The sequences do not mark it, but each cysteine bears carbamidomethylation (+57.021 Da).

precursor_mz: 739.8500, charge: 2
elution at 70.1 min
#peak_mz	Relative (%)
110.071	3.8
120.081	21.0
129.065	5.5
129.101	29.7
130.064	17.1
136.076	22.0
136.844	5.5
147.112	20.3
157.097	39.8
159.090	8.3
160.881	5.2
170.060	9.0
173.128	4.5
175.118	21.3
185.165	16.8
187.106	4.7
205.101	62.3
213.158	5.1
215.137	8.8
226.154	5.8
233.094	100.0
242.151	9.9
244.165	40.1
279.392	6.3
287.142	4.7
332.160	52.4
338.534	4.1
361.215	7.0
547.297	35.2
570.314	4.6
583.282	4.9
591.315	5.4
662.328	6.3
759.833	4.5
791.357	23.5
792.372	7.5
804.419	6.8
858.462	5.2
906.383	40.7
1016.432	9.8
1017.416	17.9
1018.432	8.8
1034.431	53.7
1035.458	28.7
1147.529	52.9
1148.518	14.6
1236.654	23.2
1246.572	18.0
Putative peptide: TMVIQDEDWSVR, 99%
Mods: none
Formula: C63H99N17O22S
Calculated mass: 1477.6871 Da
Mass error: -1.1 ppm
Matched intensity: 59%
Bonds covered: 9 of 11
Measured neutral mass: 1477.685 Da
Peaks accounted for: 159.090 -> imm W, 175.118 -> y_1, 185.165 -> internal VI-CO, 187.106 -> internal SV, 205.101 -> a_2, 213.158 -> internal VI, 233.094 -> b_2, 332.160 -> b_3, 361.215 -> y_3, 547.297 -> y_4, 662.328 -> y_5, 791.357 -> y_6, 906.383 -> y_7, 1016.432 -> y_8-H2O, 1017.416 -> y_8-NH3, 1034.431 -> y_8, 1147.529 -> y_9, 1246.572 -> y_10

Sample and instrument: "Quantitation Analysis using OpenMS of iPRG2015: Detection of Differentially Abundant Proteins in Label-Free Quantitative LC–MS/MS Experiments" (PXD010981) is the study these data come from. The origin of the sample is Saccharomyces cerevisiae. Digestion: trypsin. The spectra come from Q Exactive, and fragmentation was by HCD.